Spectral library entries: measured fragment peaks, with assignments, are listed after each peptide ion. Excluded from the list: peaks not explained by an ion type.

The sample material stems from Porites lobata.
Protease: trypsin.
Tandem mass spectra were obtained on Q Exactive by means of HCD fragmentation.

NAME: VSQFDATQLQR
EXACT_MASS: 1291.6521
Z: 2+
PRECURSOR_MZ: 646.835
m/z;intensité;attribution
101.071;9999;imm. Q
120.081;1384;imm. F
159.113;1431;a2
169.097;1196;b2-H2O
175.119;3707;y1
187.108;1317;b2
216.098;3932;internal SQ
297.156;3071;b3-H2O
303.178;1766;y2
315.166;1162;b3
343.197;3096;internal TQL
414.235;2185;internal ATQL
416.261;2207;y3
544.320;2049;y4
544.778;4203;y9-H2O^2+
716.405;4456;y6
831.432;7222;y7
978.500;7728;y8
Assignment confidence: 0.99

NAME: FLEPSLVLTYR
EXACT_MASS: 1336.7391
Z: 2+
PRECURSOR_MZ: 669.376
m/z;intensité;attribution
102.055;477;imm. E
120.081;6586;imm. F
136.076;1266;imm. Y
173.128;684;internal SL-CO
175.119;704;y1
185.092;663;internal PS
185.165;472;internal LV-CO
201.123;543;internal SL
213.160;590;internal LV
215.139;365;internal LT
233.165;9999;a2
243.134;677;internal LE
261.160;5849;b2
280.165;397;internal PSL-H2O
298.176;384;internal PSL
338.182;402;y2
390.202;804;b3
439.230;928;y3
474.779;1612;y8^2+
552.314;2507;y4
651.382;1753;y5
764.466;774;y6
851.497;1348;y7
948.550;8744;y8
1059.579;404;y9-H2O
1077.594;2003;y9
Assignment confidence: 0.99